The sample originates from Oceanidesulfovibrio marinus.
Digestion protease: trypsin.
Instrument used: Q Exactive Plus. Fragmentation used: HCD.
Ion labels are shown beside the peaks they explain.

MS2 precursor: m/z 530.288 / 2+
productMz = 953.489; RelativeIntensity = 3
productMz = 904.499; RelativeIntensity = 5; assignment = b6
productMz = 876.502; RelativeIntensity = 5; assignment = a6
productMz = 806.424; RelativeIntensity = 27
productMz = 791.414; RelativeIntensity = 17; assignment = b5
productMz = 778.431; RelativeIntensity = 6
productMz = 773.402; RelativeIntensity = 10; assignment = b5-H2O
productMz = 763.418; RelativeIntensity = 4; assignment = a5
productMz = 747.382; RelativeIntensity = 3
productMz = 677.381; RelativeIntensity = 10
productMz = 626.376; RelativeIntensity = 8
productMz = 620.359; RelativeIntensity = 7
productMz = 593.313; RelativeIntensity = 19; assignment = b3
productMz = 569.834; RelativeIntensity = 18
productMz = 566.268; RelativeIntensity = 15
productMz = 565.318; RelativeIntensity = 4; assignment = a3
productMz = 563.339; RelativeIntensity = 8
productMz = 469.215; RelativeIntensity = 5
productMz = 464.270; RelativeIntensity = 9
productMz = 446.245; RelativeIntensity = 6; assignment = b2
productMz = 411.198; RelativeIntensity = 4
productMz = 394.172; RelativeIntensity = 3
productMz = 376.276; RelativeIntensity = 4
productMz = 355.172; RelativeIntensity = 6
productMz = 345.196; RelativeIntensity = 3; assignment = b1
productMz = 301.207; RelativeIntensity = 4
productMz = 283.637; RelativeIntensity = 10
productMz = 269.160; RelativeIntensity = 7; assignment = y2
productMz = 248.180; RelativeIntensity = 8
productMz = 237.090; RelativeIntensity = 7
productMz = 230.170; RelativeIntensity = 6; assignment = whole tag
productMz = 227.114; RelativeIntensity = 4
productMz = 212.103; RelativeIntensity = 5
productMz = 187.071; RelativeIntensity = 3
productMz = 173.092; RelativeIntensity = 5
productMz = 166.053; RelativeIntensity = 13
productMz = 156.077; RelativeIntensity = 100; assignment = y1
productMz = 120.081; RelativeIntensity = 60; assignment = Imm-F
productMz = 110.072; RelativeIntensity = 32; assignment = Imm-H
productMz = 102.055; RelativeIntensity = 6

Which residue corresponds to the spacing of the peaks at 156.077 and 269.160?
It works out to 113.083, which fits leucine or isoleucine (L/I) (residue mass 113.084).

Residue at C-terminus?
H, histidine.

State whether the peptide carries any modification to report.
Yes, report a TMT 6/10/11-plex tag on the N-terminus.

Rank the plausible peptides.
* [+229.1629]-DTFPTIH (0.95)

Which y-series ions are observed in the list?
y1 and y2.

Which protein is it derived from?
Cyclic dehypoxanthine futalosine synthase (mqnC, A0ABX6NMS6), residues 143 to 149.

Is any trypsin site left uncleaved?
Count: 0.

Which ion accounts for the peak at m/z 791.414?
m/z 791.414 is identified as b5, representing the first 5 residues (DTFPT), charge 1+.